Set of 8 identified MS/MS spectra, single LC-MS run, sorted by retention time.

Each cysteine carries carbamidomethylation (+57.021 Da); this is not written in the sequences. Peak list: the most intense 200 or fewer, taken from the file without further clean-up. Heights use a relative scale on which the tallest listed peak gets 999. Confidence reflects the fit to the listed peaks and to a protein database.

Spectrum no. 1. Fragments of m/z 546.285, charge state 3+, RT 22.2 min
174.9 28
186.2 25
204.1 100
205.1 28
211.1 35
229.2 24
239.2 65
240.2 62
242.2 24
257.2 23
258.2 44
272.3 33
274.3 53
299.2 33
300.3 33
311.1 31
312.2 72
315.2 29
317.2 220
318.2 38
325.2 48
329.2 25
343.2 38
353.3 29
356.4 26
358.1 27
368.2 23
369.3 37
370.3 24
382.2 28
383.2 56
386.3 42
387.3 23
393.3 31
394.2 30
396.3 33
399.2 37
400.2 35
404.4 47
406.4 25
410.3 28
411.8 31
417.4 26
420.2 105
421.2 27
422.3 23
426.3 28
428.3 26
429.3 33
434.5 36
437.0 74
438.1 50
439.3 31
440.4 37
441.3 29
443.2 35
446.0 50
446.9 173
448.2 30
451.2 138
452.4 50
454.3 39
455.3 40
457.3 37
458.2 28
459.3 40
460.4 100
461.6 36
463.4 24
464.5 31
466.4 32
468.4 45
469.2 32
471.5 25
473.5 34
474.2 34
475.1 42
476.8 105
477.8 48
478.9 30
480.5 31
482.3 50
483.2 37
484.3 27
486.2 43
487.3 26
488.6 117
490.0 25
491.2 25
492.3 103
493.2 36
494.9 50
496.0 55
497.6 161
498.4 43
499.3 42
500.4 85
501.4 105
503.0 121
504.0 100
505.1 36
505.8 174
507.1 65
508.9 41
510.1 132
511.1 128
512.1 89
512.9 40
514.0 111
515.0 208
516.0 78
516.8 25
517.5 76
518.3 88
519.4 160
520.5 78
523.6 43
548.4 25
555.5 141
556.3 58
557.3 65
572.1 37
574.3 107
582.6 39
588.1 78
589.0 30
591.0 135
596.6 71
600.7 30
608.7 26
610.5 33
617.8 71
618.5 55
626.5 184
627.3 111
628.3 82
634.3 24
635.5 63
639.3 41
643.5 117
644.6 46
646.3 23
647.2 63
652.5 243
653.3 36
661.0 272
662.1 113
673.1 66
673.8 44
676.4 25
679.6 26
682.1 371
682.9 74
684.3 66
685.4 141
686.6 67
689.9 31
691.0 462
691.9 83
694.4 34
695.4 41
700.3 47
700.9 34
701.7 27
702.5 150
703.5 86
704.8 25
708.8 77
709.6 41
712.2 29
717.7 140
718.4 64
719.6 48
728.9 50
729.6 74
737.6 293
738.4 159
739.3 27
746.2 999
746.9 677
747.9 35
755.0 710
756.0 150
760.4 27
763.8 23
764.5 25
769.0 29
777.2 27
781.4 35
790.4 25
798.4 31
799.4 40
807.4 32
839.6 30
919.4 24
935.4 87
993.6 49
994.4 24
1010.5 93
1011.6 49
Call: KQEAAVGNHQQELGK (confident)
Observed mass: 1635.833 Da; Stretches of unproven order: G7-N8, Q11-E12
Assignments:
mz,ion
204.1,y2+
317.2,y3+
574.3,y5+
702.5,y6+
420.2,y7++
1010.5,y9+
505.8,y9++
555.5,y10++
591.0,y11++
626.5,y12++
691.0,y13++
755.0,y14++
257.2,b2+
457.3,b4+
935.4,b9+
661.0,b12++
717.7,b13++
746.2,b14++
685.4,y6-NH3+
682.1,y13-H2O++
686.6,y6-NH3+ 13C
703.5,y6+ 13C
1011.6,y9+ 13C

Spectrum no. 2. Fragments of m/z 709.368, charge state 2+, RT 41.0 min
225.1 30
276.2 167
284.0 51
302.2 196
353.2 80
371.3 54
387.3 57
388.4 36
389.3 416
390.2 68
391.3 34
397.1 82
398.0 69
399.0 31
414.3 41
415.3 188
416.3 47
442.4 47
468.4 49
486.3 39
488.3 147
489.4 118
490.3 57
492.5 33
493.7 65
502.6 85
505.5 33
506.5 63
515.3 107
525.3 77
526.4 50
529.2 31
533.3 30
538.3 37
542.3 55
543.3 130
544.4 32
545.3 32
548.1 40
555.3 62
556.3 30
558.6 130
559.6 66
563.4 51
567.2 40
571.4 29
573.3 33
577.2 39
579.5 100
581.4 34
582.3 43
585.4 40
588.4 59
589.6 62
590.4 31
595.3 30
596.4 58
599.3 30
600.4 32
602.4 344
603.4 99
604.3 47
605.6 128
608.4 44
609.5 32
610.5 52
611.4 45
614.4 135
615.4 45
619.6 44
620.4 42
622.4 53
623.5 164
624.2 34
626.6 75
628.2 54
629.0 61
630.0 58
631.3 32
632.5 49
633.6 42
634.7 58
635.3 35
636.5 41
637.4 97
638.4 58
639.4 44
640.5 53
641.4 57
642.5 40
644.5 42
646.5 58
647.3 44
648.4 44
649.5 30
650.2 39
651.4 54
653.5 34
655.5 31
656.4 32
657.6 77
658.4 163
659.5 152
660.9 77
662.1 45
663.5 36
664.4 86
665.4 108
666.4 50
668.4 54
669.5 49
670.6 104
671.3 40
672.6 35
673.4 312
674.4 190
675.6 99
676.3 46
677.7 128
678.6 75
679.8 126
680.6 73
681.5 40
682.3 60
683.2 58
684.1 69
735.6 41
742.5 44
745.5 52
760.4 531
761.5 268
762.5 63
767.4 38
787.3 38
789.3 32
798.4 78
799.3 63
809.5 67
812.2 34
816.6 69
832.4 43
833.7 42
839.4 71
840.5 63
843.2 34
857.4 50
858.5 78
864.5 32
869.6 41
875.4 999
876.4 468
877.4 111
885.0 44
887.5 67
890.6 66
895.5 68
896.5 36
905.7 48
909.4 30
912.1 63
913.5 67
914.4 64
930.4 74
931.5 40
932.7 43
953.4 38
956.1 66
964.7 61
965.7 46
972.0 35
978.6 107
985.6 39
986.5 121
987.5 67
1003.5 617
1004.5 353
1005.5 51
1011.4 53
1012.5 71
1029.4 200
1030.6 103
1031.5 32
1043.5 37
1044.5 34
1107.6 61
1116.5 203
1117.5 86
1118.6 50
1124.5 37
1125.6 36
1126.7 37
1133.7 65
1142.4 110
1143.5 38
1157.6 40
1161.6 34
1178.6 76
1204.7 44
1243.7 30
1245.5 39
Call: TAELQDSANVITR (confident)
Observed mass: 1416.721 Da; Stretches of unproven order: T1-A2, T12-R13
Assignments:
mz,ion
276.2,y2+
389.3,y3+
488.3,y4+
602.4,y5+
673.4,y6+
760.4,y7+
875.4,y8+
1003.5,y9+
502.6,y9++
1116.5,y10+
623.5,y11++
302.2,b3+
415.3,b4+
543.3,b5+
658.4,b6+
930.4,b9+
1029.4,b10+
1142.4,b11+
857.4,y8-H2O+
986.5,y9-NH3+
525.3,b5-H2O+
1011.4,b10-H2O+
1012.5,b10-NH3+
1124.5,b11-H2O+
387.3,a4+
515.3,a5+
390.2,y3+ 13C
416.3,b4+ 13C
544.4,b5+ 13C
603.4,y5+ 13C
761.5,y7+ 13C
876.4,y8+ 13C
931.5,b9+ 13C
987.5,y9-NH3+ 13C
1004.5,y9+ 13C
1030.6,b10+ 13C
1117.5,y10+ 13C
1143.5,b11+ 13C

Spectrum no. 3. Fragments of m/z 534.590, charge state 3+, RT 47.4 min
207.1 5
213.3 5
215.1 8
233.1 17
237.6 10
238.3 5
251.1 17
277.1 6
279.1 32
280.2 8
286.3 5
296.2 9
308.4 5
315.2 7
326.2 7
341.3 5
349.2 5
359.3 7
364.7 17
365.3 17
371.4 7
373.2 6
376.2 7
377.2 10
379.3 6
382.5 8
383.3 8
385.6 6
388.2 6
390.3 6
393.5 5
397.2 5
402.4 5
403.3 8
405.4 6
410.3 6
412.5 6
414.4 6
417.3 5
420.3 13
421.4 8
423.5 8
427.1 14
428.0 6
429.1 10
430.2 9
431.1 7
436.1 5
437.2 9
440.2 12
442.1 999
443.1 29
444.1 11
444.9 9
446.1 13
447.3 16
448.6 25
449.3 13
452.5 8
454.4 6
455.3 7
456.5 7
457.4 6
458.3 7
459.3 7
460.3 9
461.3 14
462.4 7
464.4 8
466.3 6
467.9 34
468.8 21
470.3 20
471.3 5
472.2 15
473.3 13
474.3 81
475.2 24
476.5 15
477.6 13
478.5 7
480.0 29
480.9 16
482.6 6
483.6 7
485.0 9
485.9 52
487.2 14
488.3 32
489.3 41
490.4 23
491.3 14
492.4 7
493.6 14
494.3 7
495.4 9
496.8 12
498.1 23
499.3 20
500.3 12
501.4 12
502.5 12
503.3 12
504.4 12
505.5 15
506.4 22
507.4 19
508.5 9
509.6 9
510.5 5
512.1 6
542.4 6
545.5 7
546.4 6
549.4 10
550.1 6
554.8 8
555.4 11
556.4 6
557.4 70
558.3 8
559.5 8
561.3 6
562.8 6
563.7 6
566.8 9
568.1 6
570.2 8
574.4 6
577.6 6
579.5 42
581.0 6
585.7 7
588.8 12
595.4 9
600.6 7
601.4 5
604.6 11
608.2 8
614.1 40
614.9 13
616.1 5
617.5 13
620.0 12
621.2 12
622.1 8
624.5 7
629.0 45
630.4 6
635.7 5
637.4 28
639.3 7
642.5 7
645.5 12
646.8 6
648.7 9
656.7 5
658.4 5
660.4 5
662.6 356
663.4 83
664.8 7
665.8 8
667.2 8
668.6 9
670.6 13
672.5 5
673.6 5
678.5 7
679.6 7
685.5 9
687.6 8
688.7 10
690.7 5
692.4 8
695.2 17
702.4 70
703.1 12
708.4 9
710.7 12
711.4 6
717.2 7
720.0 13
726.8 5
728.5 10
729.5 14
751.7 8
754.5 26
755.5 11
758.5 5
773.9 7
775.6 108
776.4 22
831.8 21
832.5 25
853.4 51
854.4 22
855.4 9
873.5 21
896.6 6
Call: YDPLGCPGLSHVMR (probable)
Observed mass: 1600.748 Da; Stretches of unproven order: Y1-D2, G5-R14
Assignments:
mz,ion
557.4,y10++
614.1,y11++
662.6,y12++
442.1,y12+++
279.1,b2+
489.3,b4+
474.3,y13-H2O+++

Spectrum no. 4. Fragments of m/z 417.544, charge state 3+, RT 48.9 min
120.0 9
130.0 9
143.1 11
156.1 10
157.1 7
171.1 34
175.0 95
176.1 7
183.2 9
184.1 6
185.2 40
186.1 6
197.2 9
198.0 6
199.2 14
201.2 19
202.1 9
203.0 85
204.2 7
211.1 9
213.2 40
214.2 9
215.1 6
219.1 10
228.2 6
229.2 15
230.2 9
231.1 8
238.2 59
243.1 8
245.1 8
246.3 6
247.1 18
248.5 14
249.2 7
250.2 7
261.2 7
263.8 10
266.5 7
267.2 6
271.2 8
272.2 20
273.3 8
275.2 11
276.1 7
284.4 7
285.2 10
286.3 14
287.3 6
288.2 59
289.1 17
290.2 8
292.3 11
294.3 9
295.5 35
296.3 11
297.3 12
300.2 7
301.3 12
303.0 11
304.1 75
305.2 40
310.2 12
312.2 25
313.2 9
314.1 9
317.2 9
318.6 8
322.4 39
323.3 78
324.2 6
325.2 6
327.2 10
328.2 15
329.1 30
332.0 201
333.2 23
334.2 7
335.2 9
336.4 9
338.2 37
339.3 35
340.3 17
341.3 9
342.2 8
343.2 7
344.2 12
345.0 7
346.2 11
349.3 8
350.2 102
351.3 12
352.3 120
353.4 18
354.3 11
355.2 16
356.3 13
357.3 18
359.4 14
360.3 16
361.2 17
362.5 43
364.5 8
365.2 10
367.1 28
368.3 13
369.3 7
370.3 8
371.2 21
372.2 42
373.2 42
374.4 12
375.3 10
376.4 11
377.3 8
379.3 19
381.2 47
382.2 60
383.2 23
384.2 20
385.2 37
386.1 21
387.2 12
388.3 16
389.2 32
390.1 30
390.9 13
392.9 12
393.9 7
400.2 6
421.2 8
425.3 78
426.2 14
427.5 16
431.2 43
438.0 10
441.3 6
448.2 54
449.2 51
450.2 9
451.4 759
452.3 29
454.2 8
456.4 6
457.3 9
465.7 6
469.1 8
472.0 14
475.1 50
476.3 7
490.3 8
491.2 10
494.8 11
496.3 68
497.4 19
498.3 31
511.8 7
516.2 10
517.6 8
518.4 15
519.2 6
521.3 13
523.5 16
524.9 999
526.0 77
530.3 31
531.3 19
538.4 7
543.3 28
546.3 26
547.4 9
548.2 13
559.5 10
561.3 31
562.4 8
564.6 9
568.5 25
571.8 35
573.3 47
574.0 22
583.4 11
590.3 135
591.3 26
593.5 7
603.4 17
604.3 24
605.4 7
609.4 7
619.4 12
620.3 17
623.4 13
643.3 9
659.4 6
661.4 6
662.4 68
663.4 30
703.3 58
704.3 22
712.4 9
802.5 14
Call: DSFVVLDYHR (confident)
Observed mass: 1249.610 Da; Stretches of unproven order: D1-S2, H9-R10
Assignments:
mz,ion
312.2,y2+
475.1,y3+
590.3,y4+
703.3,y5+
352.3,y5++
451.4,y7++
524.9,y8++
203.0,b2+
573.3,y4-NH3+
332.0,b3-H2O+
431.2,b4-H2O+
175.0,y1+ or a2+
350.2,b3+ or y8+++
476.3,y3+ 13C
591.3,y4+ 13C
704.3,y5+ 13C

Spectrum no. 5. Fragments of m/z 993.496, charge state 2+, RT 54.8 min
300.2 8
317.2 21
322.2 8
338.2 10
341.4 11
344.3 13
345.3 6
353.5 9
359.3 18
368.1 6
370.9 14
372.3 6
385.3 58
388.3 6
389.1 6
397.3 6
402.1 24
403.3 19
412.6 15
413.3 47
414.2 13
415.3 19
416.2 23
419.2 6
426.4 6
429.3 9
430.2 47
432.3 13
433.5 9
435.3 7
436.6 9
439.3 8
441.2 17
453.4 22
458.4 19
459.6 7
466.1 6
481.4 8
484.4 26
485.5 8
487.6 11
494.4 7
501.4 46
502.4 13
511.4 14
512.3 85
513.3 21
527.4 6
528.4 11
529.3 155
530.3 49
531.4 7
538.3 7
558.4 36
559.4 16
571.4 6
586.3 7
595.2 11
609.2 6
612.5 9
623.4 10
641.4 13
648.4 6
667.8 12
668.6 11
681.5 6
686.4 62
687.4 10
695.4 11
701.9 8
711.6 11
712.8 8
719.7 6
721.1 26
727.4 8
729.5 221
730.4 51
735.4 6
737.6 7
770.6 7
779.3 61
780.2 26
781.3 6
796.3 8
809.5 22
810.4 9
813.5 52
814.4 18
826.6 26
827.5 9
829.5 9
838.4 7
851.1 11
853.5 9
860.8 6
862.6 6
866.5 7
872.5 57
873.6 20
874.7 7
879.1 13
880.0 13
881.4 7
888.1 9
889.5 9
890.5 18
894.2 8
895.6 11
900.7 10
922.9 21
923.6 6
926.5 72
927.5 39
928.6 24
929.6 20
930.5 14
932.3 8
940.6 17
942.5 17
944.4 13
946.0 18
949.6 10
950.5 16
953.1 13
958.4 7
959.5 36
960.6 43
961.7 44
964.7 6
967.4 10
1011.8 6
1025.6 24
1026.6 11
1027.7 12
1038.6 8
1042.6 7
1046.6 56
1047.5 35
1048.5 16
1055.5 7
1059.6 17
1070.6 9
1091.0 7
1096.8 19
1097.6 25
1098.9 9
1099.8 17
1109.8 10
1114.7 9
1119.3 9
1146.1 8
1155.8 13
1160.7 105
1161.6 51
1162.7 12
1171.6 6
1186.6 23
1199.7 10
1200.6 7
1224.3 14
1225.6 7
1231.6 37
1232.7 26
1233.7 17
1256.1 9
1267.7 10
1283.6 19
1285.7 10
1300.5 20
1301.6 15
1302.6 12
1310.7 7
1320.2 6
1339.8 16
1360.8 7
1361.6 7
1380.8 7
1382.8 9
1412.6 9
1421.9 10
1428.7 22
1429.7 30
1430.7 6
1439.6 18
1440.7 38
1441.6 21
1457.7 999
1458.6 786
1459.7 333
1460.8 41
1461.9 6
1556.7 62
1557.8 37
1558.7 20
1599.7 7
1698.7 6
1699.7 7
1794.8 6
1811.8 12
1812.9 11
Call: ANMLVPEANSSWQGNVIR (confident)
Observed mass: 1984.977 Da; Stretches of unproven order: A1-M3, P6-E7, G14-R18
Assignments:
mz,ion
558.4,y5+
686.4,y6+
872.5,y7+
959.5,y8+
1046.6,y9+
1160.7,y10+
1231.6,y11+
1457.7,y13+
729.5,y13++
1556.7,y14+
317.2,b3+
430.2,b4+
529.3,b5+
1300.5,b12+
1428.7,b13+
484.4,y4-NH3+
1440.7,y13-NH3+
413.3,b4-NH3+
512.3,b5-NH3+
809.5,b8-NH3+
1097.6,b11-NH3+
402.1,a4+
414.2,b4-NH3+ 13C
485.5,y4-NH3+ 13C
513.3,b5-NH3+ 13C
530.3,b5+ 13C
559.4,y5+ 13C
687.4,y6+ 13C
810.4,b8-NH3+ 13C
873.6,y7+ 13C
1047.5,y9+ 13C
1161.6,y10+ 13C
1232.7,y11+ 13C
1301.6,b12+ 13C
1441.6,y13-NH3+ 13C
1458.6,y13+ 13C
1557.8,y14+ 13C

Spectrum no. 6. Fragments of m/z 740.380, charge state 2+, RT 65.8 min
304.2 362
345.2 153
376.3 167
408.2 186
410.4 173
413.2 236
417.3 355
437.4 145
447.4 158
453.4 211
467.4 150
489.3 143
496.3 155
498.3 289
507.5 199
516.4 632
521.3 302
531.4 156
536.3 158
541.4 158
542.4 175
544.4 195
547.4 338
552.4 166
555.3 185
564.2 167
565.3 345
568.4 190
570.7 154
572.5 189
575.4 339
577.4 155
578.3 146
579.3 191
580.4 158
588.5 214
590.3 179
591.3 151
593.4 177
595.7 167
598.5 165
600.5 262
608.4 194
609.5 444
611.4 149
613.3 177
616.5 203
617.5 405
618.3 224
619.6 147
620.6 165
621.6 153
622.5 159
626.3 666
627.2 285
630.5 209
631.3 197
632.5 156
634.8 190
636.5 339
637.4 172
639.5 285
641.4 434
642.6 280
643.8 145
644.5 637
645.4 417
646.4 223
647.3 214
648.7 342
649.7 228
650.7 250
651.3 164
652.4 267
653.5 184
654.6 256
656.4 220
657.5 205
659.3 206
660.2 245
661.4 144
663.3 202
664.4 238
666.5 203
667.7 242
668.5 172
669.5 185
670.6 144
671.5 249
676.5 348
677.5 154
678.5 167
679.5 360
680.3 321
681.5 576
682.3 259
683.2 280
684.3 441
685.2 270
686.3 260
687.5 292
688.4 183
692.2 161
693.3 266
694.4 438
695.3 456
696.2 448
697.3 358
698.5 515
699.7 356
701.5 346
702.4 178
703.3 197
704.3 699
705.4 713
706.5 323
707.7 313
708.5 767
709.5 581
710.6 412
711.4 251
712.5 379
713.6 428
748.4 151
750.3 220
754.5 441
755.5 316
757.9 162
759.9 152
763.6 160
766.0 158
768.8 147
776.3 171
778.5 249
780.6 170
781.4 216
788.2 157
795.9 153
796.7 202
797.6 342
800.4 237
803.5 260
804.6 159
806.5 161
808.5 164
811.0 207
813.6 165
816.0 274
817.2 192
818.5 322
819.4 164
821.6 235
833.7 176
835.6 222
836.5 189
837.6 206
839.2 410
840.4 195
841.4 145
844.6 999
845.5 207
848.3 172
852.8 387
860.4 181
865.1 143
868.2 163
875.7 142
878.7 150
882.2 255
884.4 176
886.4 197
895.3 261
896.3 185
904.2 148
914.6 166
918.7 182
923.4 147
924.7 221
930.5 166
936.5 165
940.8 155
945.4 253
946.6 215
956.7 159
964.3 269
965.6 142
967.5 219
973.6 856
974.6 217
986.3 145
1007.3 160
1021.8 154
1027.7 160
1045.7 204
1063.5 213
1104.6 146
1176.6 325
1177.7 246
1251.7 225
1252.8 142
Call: EVFMELSQVLER (confident)
Observed mass: 1478.745 Da; Stretches of unproven order: E1-V2, L6-S7, E11-R12
Assignments:
mz,ion
304.2,y2+
417.3,y3+
516.4,y4+
644.5,y5+
844.6,y7+
973.6,y8+
1104.6,y9+
1251.7,y10+
376.3,b3+
636.5,b5+
1063.5,b9+
1176.6,b10+
489.3,b4-H2O+
637.4,b5+ 13C
845.5,y7+ 13C
974.6,y8+ 13C
1177.7,b10+ 13C
1252.8,y10+ 13C

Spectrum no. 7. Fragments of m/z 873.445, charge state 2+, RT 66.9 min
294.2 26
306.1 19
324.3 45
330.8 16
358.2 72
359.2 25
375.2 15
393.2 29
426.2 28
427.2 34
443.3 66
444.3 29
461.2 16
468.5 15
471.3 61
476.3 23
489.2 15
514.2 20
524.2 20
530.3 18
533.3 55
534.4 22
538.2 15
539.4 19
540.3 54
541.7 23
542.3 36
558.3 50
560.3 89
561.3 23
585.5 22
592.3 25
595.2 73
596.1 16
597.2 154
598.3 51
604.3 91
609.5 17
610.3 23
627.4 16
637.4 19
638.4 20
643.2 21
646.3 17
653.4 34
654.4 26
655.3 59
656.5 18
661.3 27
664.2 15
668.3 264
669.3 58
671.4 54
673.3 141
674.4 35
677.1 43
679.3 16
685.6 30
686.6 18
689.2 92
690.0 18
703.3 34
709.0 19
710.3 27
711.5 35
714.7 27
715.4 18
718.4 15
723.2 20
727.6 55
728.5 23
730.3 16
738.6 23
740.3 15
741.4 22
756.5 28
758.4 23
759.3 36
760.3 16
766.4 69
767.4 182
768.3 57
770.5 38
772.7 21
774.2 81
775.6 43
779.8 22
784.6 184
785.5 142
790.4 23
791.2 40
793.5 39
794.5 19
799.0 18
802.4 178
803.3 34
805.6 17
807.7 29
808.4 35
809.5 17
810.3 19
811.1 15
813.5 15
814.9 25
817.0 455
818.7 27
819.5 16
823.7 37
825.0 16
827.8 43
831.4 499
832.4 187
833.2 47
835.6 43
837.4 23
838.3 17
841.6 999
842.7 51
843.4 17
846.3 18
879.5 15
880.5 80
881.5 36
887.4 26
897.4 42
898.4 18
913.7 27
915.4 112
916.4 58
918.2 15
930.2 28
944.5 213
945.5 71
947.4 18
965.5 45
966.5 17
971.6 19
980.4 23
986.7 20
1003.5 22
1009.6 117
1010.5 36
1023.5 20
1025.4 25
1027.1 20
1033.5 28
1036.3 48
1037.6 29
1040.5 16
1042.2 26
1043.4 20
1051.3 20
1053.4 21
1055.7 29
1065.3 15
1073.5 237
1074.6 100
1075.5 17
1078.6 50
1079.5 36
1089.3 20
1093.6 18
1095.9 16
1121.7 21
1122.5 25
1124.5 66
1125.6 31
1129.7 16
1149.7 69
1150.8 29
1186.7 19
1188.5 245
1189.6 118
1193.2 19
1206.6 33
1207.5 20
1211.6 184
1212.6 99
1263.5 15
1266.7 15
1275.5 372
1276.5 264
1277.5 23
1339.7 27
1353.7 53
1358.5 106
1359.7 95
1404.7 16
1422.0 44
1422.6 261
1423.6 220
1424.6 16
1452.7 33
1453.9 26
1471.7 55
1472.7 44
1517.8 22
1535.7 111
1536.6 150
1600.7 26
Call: LPLFSDEIYAGM[+15.9949]VFK (confident)
Observed mass: 1744.875 Da; Stretches of unproven order: F14-K15
Assignments:
mz,ion
294.2,y2+
393.2,y3+
597.2,y5+
668.3,y6+
831.4,y7+
944.5,y8+
1073.5,y9+
1188.5,y10+
1275.5,y11+
1422.6,y12+
1535.7,y13+
817.0,y14++
471.3,b4+
558.3,b5+
673.3,b6+
802.4,b7+
915.4,b8+
1078.6,b9+
1206.6,b11+
1353.7,b12+
1452.7,b13+
655.3,b6-H2O+
897.4,b8-H2O+
443.3,a4+
598.3,y5+ 13C
656.5,b6-H2O+ 13C
669.3,y6+ 13C
674.4,b6+ 13C
803.3,b7+ 13C
832.4,y7+ 13C
898.4,b8-H2O+ 13C
916.4,b8+ 13C
945.5,y8+ 13C
1074.6,y9+ 13C
1079.5,b9+ 13C
1189.6,y10+ 13C
1207.5,b11+ 13C
1276.5,y11+ 13C
1423.6,y12+ 13C
1453.9,b13+ 13C

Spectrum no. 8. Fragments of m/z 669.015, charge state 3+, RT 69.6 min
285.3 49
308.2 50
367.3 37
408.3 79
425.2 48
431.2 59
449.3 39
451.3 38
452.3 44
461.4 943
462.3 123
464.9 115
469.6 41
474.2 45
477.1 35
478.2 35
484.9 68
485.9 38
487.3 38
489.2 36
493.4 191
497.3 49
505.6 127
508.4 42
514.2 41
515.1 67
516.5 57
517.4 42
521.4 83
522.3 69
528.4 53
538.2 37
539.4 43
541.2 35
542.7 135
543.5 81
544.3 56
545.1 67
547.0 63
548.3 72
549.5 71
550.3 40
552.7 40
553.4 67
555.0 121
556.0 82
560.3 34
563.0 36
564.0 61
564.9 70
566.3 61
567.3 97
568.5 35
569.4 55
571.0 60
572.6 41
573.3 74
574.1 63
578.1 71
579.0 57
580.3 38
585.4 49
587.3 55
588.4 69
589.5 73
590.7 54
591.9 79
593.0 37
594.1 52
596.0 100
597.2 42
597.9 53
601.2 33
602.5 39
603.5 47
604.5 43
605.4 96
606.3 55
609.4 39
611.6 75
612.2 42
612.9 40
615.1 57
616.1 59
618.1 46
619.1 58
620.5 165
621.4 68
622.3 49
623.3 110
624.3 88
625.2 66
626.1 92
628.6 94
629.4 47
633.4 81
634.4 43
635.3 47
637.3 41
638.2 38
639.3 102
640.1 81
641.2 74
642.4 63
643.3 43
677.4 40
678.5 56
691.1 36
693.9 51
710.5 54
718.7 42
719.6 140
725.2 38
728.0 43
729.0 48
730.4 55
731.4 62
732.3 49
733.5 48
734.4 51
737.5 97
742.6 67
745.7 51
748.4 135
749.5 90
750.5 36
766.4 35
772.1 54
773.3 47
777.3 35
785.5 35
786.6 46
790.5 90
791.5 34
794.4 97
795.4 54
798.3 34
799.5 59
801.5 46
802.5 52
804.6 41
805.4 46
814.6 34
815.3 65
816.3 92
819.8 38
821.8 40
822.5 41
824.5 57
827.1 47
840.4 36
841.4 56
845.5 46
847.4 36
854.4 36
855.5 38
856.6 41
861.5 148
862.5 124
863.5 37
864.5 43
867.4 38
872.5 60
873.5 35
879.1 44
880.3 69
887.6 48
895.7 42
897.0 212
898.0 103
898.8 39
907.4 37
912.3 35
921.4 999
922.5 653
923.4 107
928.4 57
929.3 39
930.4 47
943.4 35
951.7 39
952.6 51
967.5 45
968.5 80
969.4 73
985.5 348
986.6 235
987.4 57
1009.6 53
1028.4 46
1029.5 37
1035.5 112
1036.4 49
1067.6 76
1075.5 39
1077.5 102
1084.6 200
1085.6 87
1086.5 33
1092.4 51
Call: VLEDMNLLGVPFNDVTTK (probable)
Observed mass: 2004.023 Da; Stretches of unproven order: V1-L2, E3-L7, P11-F12, N13-K18
Assignments:
mz,ion
677.4,y6+
921.4,y8+
461.4,y8++
1077.5,y10+
596.0,y11++
897.0,y16++
815.3,b7+
985.5,b9+
493.4,b9++
1084.6,b10+
542.7,b10++
922.5,y8+ 13C
986.6,b9+ 13C
1085.6,b10+ 13C

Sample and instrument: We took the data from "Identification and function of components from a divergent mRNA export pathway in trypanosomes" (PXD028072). The material is from Trypanosoma cruzi Dm28c. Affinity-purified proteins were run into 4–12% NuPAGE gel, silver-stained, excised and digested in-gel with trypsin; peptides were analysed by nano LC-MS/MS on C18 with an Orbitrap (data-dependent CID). Sample details: strain: Dm28c; genotype: wild type. Digestion enzyme: trypsin. The experiment used LTQ Orbitrap XL ETD as its mass spectrometer. Fragment tolerance: 0.5 m/z.